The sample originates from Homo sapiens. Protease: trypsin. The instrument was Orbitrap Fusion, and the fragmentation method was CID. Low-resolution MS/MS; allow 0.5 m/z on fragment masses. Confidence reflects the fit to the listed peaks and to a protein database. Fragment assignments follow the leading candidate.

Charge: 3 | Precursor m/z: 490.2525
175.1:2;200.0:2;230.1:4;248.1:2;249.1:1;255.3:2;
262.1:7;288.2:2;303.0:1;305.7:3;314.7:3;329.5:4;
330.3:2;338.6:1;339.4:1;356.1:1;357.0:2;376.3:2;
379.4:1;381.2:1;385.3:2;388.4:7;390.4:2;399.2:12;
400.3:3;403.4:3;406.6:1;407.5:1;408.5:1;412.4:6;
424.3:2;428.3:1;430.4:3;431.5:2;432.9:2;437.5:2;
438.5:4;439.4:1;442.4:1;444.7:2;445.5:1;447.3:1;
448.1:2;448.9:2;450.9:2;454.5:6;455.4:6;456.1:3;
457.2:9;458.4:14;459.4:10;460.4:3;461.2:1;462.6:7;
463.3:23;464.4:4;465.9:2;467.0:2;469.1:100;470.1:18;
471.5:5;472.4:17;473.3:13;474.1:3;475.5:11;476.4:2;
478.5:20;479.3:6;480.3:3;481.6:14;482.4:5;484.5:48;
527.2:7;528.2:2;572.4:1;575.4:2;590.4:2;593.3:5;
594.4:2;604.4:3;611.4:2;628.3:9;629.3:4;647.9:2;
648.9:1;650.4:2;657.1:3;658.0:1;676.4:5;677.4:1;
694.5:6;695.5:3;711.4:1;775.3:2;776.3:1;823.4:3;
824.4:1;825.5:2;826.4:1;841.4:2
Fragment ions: y1 +R 175.1, y2 +S 262.1, y3 +H 399.2, y5 +TQ 628.3, y5 2+ 314.7, b3 +[+229.1629]-VYT 593.3, b4 +T 694.5, b5 +M[+15.9949] 841.4, b9 2+ 647.9, b3-H2O 575.4, b4-H2O 676.4, b5-H2O 823.4, parent-H2O 3+ 484.5, y3 isotope 400.3, b3 isotope 594.4, y5 isotope 629.3, b4-H2O isotope 677.4, b4 isotope 695.5, b5-H2O isotope 824.4
Rank 1: [+229.1629]-VYTTM[+15.9949]TQHSR
Confidence in the match: confident
Mods: a TMT 6/10/11-plex tag on the N-terminus and oxidation on M5
Monoisotopic mass: 1467.7343 Da
Precursor error: +0.9 ppm
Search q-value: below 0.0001
From protein: Protein AHNAK2 (AHNAK2, Q8IVF2)
Residues: 5534-5543
Measured neutral mass: 1467.736 Da